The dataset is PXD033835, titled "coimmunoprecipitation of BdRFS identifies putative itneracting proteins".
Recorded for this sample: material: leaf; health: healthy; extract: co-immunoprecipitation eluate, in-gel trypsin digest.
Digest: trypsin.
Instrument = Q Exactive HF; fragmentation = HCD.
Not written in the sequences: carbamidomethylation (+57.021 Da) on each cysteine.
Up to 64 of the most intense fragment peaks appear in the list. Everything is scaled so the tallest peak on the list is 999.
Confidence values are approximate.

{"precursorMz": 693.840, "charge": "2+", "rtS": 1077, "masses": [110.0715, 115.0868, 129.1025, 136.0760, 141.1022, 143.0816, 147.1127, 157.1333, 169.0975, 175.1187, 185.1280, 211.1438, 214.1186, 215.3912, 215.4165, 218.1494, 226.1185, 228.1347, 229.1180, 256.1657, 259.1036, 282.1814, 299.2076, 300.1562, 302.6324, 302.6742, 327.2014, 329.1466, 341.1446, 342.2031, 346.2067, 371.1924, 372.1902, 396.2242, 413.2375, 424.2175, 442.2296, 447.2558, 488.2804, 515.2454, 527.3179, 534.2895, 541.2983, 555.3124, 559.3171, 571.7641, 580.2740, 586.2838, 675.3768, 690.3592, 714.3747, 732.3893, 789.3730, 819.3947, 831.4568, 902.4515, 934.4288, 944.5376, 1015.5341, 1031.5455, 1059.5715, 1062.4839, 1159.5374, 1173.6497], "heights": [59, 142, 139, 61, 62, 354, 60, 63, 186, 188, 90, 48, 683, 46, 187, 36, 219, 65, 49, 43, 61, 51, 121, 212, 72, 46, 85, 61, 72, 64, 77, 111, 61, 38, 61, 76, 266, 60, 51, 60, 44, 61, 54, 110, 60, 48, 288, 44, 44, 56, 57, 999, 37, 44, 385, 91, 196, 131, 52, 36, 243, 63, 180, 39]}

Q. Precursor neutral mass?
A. Result 1385.665 Da; calc: (m/z − 1.00728) × 2.

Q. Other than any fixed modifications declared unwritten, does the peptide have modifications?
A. None.

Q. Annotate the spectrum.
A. y1 = 175.1187, b3 = 228.1347, y4 = 488.2804, y5 = 559.3171, y10-NH3++ = 571.7641, y10++ = 580.2740, y6 = 690.3592, y7 = 819.3947, y8 = 934.4288, y9 = 1062.4839, y10 = 1159.5374

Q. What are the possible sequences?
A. AGVPQDEMAALER
Chance of being right: 99%
Likely also present: AAALNIVPTSTGAAK, 2+, precursor 692.90. Ions: b2 = 143.0816, y1 = 147.1127, b3 = 214.1186, y2 = 218.1494, b4 = 327.2014, y4 = 346.2067, y5 = 447.2558, y6 = 534.2895, y8 = 732.3893, y9 = 831.4568, y10 = 944.5376